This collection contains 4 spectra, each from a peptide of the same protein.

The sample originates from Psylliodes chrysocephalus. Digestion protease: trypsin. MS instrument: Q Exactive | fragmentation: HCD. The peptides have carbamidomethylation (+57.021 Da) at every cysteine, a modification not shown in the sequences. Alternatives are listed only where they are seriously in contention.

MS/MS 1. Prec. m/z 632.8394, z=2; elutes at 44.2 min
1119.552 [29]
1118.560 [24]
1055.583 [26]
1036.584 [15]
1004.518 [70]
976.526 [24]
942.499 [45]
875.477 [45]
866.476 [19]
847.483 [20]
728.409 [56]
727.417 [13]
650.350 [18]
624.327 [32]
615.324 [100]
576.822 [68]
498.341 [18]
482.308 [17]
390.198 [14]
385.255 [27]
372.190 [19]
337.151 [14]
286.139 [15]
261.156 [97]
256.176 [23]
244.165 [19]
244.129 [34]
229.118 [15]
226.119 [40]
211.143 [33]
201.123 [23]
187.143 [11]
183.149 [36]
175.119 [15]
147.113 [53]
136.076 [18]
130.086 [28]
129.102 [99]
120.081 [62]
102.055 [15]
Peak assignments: imm. E = 102.055; imm. F = 120.081; y1-H2O = 129.102; y1-NH3 = 130.086; y1 = 147.113; int(DL-CO) = 201.123; int(DL) = 229.118; y2-NH3 = 244.129; b2 = 256.176; y2 = 261.156; y3-H2O = 372.190; y3 = 390.198; b5 = 615.324; precursor-NH3++ = 624.327; y5 = 650.350; b6 = 728.409; a7 = 847.483; b7 = 875.477; a8 = 976.526; b8 = 1004.518; b9 = 1118.560
Putative peptide: RVPFDLFENK
Confidence: firm, 99%

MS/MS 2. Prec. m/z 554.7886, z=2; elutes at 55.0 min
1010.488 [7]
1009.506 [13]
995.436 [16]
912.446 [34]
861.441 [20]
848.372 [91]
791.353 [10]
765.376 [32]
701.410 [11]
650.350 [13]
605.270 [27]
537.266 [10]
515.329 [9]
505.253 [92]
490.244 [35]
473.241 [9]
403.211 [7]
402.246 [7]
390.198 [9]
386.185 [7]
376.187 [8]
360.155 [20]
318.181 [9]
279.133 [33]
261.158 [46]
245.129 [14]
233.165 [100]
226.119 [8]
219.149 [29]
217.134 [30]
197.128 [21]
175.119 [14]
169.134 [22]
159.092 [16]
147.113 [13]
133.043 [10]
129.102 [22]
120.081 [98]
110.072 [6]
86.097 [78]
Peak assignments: imm. L/I = 86.097; imm. F = 120.081; y1-H2O = 129.102; y1 = 147.113; a2 = 169.134; b2 = 197.128; int(PF-CO) = 217.134; int(PF) = 245.129; y2 = 261.158; int(PFD) = 360.155; int(FDL) = 376.187; y3 = 390.198; int(PFDL) = 473.241; y8++ = 505.253; y4 = 537.266; y5 = 650.350; y6 = 765.376; y7 = 912.446; y8 = 1009.506
Putative peptide: VPFDLFENK
Confidence: firm, 99%

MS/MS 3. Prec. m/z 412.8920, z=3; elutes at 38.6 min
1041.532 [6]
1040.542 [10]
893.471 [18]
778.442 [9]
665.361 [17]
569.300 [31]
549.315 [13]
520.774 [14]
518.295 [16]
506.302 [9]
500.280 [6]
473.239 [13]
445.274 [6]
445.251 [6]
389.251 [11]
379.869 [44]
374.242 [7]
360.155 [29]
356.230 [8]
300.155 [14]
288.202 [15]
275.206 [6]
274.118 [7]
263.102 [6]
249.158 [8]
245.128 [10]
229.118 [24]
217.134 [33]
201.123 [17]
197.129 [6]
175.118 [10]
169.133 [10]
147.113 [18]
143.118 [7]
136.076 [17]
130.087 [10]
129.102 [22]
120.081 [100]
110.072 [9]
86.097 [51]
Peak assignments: imm. L/I = 86.097; imm. F = 120.081; y1-H2O = 129.102; y1-NH3 = 130.087; y1 = 147.113; a2 = 169.133; b2 = 197.129; int(DL-CO) = 201.123; int(PF-CO) = 217.134; int(DL) = 229.118; int(PF) = 245.128; int(FD) = 263.102; y2 = 275.206; int(PFD) = 360.155; y9+++ = 379.869; y3 = 389.251; int(PFDL) = 473.239; y4-H2O = 500.280; y4 = 518.295; y8++ = 520.774; y9++ = 569.300; y5 = 665.361; y6 = 778.442; y7 = 893.471; y8 = 1040.542
Putative peptide: VPFDLFENKK
Confidence: firm, 99%

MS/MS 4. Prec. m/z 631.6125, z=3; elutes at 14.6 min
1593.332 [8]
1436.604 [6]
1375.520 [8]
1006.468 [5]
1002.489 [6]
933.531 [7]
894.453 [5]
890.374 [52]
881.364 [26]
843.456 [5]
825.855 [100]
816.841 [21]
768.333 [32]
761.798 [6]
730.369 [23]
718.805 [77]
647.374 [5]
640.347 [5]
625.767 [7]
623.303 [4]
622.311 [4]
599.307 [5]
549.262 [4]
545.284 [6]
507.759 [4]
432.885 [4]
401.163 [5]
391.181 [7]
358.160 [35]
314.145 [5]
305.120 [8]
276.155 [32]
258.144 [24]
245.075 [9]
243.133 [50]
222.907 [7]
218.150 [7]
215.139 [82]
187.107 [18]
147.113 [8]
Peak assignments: y1 = 147.113; a2 = 215.139; b2 = 243.133; int(ED) = 245.075; y2-H2O = 258.144; y2 = 276.155; b3 = 358.160; y3 = 391.181; y10++ = 625.767; y5 = 647.374; y12++ = 718.805; y13++ = 768.333; y14-H2O++ = 816.841; y14++ = 825.855; y15-H2O++ = 881.364; y15++ = 890.374; y8 = 1006.468; y12 = 1436.604
Putative peptide: IEDVGEDEDEDKKDEK
Confidence: firm, 99%

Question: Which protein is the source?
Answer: Heat shock protein 83 (PSYICH_LOCUS6108, A0A9P0GD21).

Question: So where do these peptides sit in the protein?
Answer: IEDVGEDEDEDKKDEK (245-260), RVPFDLFENK (333-342), VPFDLFENK (334-342), VPFDLFENKK (334-343).

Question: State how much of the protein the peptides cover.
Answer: That is 27 of 719 residues, so 4%.